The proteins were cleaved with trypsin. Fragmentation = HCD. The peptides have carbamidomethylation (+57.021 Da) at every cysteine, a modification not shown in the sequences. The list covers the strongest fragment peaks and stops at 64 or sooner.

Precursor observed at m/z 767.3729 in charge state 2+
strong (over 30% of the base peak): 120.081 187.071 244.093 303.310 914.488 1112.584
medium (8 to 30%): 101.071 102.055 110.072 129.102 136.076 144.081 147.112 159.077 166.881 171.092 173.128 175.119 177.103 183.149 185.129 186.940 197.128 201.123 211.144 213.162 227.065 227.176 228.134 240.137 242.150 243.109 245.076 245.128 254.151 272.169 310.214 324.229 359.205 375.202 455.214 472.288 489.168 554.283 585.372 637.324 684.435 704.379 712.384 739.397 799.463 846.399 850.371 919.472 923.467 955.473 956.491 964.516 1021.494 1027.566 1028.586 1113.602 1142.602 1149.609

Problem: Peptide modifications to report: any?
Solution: The answer is no.

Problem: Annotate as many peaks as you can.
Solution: 175.119 = y1 +R, 272.169 = y2 +P, 359.205 = y3 +S, 472.288 = y4 +L, 585.372 = y5 +I, 684.435 = y6 +V, 799.463 = y7 +D, 914.488 = y8 +D, 1027.566 = y9 +L, 1142.602 = y10 +D, 245.076 = b2 +ED, 227.065 = b2-18, 489.168 = b4-18, 102.055 = a1, 120.081 = imm(F)

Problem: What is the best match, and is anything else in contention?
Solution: EDFDLDDVILSPR
Chance of being right: 99%

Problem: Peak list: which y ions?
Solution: y1, y2, y3, y4, y5, y6, y7, y8, y9 and y10.

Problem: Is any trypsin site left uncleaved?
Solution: Count: 0.

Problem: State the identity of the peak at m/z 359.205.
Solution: At m/z 359.205: y3, corresponding to the last 3 residues (SPR), charge 1+.

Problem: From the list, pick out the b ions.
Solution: b2.